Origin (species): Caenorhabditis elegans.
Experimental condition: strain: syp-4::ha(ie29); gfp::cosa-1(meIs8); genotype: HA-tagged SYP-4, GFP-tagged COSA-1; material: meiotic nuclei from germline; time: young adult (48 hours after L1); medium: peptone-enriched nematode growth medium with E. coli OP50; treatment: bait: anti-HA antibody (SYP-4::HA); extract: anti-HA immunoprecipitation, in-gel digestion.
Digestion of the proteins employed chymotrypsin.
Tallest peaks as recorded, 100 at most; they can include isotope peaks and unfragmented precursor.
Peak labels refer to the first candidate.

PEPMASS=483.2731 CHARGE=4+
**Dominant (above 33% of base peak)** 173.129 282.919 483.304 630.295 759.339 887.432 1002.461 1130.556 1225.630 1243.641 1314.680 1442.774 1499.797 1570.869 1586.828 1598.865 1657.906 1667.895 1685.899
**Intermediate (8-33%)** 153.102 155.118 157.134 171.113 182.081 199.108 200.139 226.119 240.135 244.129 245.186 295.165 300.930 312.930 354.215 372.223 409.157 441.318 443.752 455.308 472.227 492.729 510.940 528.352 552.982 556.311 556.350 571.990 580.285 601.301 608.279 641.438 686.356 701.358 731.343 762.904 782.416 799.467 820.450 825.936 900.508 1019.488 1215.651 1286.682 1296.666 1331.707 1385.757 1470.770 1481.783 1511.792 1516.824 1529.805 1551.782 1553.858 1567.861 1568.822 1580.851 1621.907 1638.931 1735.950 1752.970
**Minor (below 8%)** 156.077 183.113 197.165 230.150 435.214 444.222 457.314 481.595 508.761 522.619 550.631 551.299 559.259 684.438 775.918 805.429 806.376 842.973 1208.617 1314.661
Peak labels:
int. AK	200.14
int. KD	244.13
y2+	245.19
int. KDK	372.22
b9-H2O++	435.21
int. KLAK	441.32
b9++	444.22
b5+	472.23
b14+++	481.60
b10-H2O++	492.73
b6+	559.26
b7+	630.30
a8+	731.34
b8+	759.34
y15-NH3++	799.47
b9+	887.43
b10+	1002.46
b11+	1130.56
a12+	1215.65
b12-H2O+	1225.63
b12+	1243.64
a13+	1286.68
b13-H2O+	1296.67
b13+	1314.68
b14+	1442.77
b15-H2O+	1481.78
b15+	1499.80
a16+	1570.87
b16-H2O+	1580.85
b16+	1598.87
a17+	1657.91
b17-H2O+	1667.90
b17+	1685.90
Proposed sequence: GGSNRSAEKDKLAKGVSIL
Confidence: almost certain, 99%
Mods: none; Calculated mass: 1929.0643 Da; Share of listed intensity explained: 53%; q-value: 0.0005; Protein's organism: Caenorhabditis elegans; Measured neutral mass: 1929.063 Da; Order taken from the database: G1-R5